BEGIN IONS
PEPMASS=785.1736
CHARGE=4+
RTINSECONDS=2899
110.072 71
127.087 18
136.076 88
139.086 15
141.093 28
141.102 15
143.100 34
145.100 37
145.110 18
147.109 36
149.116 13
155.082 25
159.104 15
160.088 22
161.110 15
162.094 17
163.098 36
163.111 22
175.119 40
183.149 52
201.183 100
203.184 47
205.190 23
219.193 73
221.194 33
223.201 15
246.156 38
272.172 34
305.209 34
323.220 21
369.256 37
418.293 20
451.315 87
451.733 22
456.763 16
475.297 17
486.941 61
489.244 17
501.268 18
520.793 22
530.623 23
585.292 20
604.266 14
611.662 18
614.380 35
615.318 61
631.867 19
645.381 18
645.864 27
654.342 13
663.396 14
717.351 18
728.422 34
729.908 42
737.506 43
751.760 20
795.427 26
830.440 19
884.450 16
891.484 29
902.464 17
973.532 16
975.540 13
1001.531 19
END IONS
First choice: (+304.21)-K(+304.21)PDVSHGEMVSGFGPIYNYK(+304.21) (90%)
Calculated monoisotopic mass: 3136.6784 Da; Precursor mass error: -4.2 ppm; Matched intensity: 34%; Organism: Homo sapiens; Precursor neutral mass: 3136.665 Da; Order not fixed by the main ion series: P2-D3, V4-E8, V10-G12, F13-I16
Ions assigned: H immonium at 110.07; Y immonium at 136.08; whole tag at 305.21; b1(2+) at 369.26; y1 at 451.32; b3(2+) at 475.30; b8(3+) at 486.94; b9(3+) at 530.62; b12(3+) at 611.66; y2 at 614.38; y3 at 728.42; b8(2+) at 729.91; b1 at 737.51; b9(2+) at 795.43; y4 at 891.48

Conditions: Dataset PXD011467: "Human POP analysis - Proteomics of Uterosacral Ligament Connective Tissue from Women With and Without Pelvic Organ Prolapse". The sample comes from Homo sapiens. The sample: material: uterosacral ligament connective tissue. Proteins were cut into peptides with trypsin. Mass spectrometer used: Q Exactive.